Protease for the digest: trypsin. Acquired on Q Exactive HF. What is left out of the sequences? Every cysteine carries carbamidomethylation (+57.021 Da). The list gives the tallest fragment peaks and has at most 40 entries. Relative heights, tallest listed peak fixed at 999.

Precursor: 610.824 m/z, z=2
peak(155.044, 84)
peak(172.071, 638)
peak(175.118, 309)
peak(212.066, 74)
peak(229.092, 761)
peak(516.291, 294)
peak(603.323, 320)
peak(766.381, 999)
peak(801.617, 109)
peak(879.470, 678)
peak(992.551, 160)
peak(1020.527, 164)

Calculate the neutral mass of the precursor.
It comes to 1219.633 Da, via (m/z − 1.00728) × 2.

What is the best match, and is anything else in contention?
NGGLLYSPPFR, probability 99%

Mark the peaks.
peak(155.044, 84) b2-17
peak(172.071, 638) b2
peak(175.118, 309) y1
peak(212.066, 74) b3-17
peak(229.092, 761) b3
peak(516.291, 294) y4
peak(603.323, 320) y5
peak(766.381, 999) y6
peak(801.617, 109) unknown
peak(879.470, 678) y7
peak(992.551, 160) y8
peak(1020.527, 164) unknown

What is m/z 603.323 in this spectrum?
The peak at m/z 603.323 belongs to y5, i.e. the last 5 residues (SPPFR), charge 1+.